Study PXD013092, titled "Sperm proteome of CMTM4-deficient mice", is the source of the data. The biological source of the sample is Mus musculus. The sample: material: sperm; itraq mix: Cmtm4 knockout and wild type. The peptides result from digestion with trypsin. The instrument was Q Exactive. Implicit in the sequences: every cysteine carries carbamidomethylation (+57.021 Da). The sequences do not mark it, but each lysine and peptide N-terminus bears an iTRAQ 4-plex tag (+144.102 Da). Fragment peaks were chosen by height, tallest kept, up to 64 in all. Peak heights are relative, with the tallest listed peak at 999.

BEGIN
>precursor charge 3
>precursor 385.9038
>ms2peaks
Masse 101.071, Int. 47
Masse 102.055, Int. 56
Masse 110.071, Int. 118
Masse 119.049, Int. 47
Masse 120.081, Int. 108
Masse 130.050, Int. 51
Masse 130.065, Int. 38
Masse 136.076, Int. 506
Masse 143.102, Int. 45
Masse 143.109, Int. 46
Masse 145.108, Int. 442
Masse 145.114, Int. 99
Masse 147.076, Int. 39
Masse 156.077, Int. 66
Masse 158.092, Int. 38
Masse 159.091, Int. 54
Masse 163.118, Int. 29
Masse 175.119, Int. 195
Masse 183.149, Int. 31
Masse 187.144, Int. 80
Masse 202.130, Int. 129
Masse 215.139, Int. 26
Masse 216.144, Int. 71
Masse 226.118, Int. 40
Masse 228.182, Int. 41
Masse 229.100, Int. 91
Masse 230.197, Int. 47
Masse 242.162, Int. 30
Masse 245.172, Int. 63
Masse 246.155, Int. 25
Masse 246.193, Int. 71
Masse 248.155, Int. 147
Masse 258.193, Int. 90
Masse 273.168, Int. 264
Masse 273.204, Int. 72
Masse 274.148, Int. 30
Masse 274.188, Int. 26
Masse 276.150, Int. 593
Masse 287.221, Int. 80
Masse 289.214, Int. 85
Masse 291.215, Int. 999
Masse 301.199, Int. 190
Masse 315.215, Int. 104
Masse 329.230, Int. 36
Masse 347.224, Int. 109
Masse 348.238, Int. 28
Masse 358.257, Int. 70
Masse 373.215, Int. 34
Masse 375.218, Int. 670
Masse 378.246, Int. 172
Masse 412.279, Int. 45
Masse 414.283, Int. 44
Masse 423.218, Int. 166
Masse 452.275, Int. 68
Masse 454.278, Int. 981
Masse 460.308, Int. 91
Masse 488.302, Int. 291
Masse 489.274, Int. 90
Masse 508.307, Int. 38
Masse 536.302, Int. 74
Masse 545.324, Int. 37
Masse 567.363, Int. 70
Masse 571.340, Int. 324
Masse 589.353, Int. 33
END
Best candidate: MVITIYK
Assignment confidence: 90%
Monoisotopic mass: 1154.6977 Da
Precursor error: -7.0 ppm
Intensity explained: 61%
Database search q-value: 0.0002
Organism: Mus musculus
Observed mass: 1154.690 Da
Annotation: 136.076 is imm(Y), 145.108 is cleaved tag, 187.144 is IT-CO internal, 215.139 is IT internal, 248.155 is a1, 273.204 is y1-H2O, 274.188 is y1-NH3, 276.150 is b1, 291.215 is y1, 347.224 is a2, 375.218 is b2, 454.278 is y2, 460.308 is a3, 488.302 is b3, 567.363 is y3, 571.340 is b4-H2O, 589.353 is b4